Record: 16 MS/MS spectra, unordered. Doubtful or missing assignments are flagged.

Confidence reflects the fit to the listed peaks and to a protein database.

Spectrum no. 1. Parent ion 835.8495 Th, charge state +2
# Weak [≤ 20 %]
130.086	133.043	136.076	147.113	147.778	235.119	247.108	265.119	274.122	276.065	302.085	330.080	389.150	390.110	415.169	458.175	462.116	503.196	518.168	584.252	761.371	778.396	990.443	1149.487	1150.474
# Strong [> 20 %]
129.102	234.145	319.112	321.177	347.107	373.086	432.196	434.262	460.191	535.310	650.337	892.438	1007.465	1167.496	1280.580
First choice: no peptide assigned
Observed mass: 1669.684 Da

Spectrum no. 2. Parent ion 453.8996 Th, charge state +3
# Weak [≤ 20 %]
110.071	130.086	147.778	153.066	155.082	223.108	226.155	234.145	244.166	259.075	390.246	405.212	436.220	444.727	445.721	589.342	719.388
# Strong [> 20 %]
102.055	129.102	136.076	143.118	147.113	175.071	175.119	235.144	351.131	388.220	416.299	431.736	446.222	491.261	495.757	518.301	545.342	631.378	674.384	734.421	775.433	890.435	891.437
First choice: no peptide assigned
Observed mass: 1358.677 Da

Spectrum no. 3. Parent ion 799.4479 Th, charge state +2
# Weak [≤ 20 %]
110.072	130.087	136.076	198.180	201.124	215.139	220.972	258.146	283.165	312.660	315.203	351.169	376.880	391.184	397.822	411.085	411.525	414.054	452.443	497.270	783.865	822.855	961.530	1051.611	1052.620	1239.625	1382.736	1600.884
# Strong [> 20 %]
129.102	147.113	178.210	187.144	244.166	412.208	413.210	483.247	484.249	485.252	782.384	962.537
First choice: unidentified
Observed mass: 1596.881 Da

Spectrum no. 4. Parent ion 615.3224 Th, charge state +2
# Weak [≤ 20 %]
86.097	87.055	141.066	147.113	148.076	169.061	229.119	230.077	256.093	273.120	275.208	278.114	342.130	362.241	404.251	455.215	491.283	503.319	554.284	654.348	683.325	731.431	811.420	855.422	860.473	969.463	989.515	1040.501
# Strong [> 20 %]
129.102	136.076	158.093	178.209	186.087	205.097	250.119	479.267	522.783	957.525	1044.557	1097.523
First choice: not identified
Observed mass: 1228.630 Da

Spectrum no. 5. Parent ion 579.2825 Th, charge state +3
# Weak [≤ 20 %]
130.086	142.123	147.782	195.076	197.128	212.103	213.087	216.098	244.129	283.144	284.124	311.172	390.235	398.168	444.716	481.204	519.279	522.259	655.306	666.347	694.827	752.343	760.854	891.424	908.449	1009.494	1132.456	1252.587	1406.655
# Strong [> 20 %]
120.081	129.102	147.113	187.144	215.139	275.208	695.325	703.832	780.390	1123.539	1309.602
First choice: no peptide assigned
Observed mass: 1734.826 Da

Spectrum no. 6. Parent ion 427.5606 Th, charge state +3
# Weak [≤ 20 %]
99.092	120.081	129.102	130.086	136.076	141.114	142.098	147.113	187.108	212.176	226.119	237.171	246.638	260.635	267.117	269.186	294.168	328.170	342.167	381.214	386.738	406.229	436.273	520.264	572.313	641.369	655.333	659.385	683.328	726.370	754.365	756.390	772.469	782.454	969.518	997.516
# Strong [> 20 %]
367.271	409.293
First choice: not identified
Observed mass: 1279.660 Da

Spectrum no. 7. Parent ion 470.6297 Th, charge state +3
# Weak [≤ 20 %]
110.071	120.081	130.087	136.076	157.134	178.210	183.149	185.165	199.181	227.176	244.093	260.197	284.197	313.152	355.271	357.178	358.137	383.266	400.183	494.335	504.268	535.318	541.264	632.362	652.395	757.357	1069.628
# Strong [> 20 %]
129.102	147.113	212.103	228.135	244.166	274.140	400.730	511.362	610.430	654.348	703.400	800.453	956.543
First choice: no peptide assigned
Observed mass: 1408.867 Da

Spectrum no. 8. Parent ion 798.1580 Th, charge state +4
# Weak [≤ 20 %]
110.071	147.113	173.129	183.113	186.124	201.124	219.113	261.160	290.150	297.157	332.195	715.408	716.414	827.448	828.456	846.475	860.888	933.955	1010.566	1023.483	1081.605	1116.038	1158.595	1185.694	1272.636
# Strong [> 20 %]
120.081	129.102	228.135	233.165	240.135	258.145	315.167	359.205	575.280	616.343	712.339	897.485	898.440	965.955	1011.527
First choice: no peptide assigned
Observed mass: 3188.603 Da

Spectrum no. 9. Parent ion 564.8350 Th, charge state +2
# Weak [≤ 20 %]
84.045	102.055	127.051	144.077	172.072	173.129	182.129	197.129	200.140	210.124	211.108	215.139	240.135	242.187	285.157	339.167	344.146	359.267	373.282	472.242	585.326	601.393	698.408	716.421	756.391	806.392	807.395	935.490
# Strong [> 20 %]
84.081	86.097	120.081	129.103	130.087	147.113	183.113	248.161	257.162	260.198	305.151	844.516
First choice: [Acetyl]-KNKN[Deamidated]N[Deamidated]IIIK - 99%
Modified residues: acetylation on the N-terminus, deamidation on N4 and deamidation on N5
Calculated monoisotopic mass: 1127.6550 Da
Intensity explained: 57%
Cleavages seen: 6 of 8
Observed mass: 1127.655 Da
Residues the ladder does not order: K1-N2, N5-I6
Fragment assignments:
ion	m/z
Imm-K-NH3	84.08
Imm-L/I	86.10
y1-H2O	129.10
y1-NH3	130.09
y1	147.11
y2-H2O	242.19
a2	257.16
y2	260.20
b2	285.16
internal-N[Deamidated]N[Deamidated]I	344.15
y3	373.28
internal-KN[Deamidated]N[Deamidated]I	472.24
y5	601.39
y6	716.42
b6	756.39
y7	844.52

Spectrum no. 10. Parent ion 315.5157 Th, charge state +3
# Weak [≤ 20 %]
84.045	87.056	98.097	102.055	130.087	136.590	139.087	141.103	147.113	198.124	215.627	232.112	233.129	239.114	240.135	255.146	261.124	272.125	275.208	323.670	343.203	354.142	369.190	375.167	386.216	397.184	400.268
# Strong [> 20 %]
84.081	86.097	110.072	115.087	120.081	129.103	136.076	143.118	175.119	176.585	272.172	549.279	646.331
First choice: unknown
Observed mass: 943.525 Da

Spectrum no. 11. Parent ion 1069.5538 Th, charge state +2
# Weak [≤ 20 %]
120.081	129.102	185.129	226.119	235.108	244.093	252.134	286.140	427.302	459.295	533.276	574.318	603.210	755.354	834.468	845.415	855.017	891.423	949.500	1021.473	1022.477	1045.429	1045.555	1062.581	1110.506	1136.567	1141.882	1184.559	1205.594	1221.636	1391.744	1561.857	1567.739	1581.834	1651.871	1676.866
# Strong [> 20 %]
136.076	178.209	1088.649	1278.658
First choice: IAYNN[Deamidated]GLISEIDFLDAQLK - 95%
Modified residues: deamidation on N5
Calculated monoisotopic mass: 2137.0943 Da
Intensity explained: 41%
Cleavages seen: 10 of 18
Observed mass: 2137.093 Da
Residues the ladder does not order: I1-A2, Y3-N4, G6-L7, S9-E10, F13-L14, A16-K19
Fragment assignments:
ion	m/z
Imm-F	120.08
y1-H2O	129.10
Imm-Y	136.08
b2	185.13
internal-N[Deamidated]GL	286.14
y4	459.30
y5	574.32
y7	834.47
y8	949.50
y9-NH3	1045.56
y9	1062.58
y11	1278.66
y12	1391.74
y14	1561.86
y15	1676.87

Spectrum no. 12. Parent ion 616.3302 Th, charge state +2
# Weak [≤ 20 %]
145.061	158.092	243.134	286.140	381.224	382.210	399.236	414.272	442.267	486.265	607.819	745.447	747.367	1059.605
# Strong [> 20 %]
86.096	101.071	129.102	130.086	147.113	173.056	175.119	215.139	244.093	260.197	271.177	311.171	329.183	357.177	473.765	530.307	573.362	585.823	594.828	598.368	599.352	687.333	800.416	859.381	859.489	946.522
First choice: [Acetyl]-ELSNKDEILK at M+1 - 90%
Modified residues: acetylation on the N-terminus
Calculated monoisotopic mass: 1229.6503 Da
Intensity explained: 32%
Cleavages seen: 6 of 9
Observed mass: 1230.646 Da (M+1 peak)
Residues the ladder does not order: K5-I8
Fragment assignments:
ion	m/z
Imm-L/I	86.10
y1-H2O	129.10
y1-NH3	130.09
y1	147.11
y2	260.20
y8^2	473.77
y9^2	530.31
y6	745.45
y7	859.49
y8	946.52
y9	1059.61

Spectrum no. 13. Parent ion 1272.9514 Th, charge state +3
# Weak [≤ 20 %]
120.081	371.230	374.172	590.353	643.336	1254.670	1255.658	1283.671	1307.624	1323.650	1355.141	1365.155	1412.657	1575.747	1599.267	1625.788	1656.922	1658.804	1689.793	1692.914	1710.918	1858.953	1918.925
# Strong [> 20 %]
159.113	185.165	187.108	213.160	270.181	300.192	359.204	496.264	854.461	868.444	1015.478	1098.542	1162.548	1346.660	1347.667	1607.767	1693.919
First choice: unidentified
Observed mass: 3815.832 Da

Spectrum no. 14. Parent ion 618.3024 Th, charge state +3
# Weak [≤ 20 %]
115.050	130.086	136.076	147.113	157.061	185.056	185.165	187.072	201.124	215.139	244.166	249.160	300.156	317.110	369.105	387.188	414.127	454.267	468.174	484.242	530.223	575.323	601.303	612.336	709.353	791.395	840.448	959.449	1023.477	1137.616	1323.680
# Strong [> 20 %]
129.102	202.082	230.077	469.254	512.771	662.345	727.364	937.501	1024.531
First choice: SNN[Deamidated]NVGELSPLDKSSYK - 85%; else SNNN[Deamidated]VGELSPLDKSSYK - 10%; else SN[Deamidated]NNVGELSPLDKSSYK - 5%
Modified residues: deamidation on N3
Calculated monoisotopic mass: 1851.8850 Da
Intensity explained: 81%
Cleavages seen: 11 of 16
Observed mass: 1851.885 Da
Residues the ladder does not order: S1-N2, N4-V5, G6-E7, S14-Y16
Fragment assignments under the best match:
ion	m/z
y1-H2O	129.10
y1-NH3	130.09
Imm-Y	136.08
y1	147.11
b2-NH3	185.06
internal-GE	187.07
internal-LS	201.12
b2	202.08
internal-NN[Deamidated]	230.08
internal-GEL	300.16
b3	317.11
internal-GELS	387.19
b4-NH3	414.13
internal-PLDK	454.27
y8^2	469.25
y4	484.24
y9^2	512.77
b5	530.22
y5	612.34
y12^2	662.35
y6-H2O	709.35
y6	727.36
y7	840.45
y8	937.50
y9	1024.53
y10	1137.62
y12	1323.68

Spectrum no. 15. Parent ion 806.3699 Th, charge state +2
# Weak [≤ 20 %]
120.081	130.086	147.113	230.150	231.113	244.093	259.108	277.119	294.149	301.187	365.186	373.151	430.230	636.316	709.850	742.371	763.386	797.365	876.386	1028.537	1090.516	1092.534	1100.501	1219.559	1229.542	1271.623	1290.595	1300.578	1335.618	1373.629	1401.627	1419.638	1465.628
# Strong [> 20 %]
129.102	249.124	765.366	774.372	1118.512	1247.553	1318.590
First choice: EFNEAERLEEAM[Oxidation]K - 99%
Modified residues: oxidation on M12
Calculated monoisotopic mass: 1610.7246 Da
Intensity explained: 86%
Cleavages seen: 7 of 12
Observed mass: 1610.725 Da
Residues the ladder does not order: E1-F2, N3-E4, A5-R7, L8-E9
Fragment assignments:
ion	m/z
Imm-F	120.08
y1-H2O	129.10
y1-NH3	130.09
y1	147.11
y2-CH4SO	230.15
internal-NE	244.09
a2	249.12
b2-H2O	259.11
b2	277.12
y2	294.15
y3-CH4SO	301.19
y3	365.19
b3-H2O	373.15
y4-CH4SO	430.23
precursor-CH4SO^2	774.37
precursor-H2O^2	797.37
b7	876.39
y9-CH4SO	1028.54
a9	1090.52
y9	1092.53
b9-H2O	1100.50
b9	1118.51
a10	1219.56
b10-H2O	1229.54
b10	1247.55
y11-CH4SO	1271.62
a11	1290.60
b11-H2O	1300.58
b11	1318.59
y11	1335.62
b12-CH4SO	1401.63
b12	1465.63

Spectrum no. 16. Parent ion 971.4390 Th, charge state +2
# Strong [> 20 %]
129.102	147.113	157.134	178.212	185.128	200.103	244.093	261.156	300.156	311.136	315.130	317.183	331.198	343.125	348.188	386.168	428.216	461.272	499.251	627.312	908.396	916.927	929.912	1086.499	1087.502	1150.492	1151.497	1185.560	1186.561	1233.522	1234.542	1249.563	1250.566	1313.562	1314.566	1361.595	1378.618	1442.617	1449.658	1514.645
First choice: unknown
Observed mass: 1940.863 Da

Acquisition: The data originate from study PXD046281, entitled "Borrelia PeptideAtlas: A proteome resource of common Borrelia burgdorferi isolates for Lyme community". The sample comes from Borreliella burgdorferi. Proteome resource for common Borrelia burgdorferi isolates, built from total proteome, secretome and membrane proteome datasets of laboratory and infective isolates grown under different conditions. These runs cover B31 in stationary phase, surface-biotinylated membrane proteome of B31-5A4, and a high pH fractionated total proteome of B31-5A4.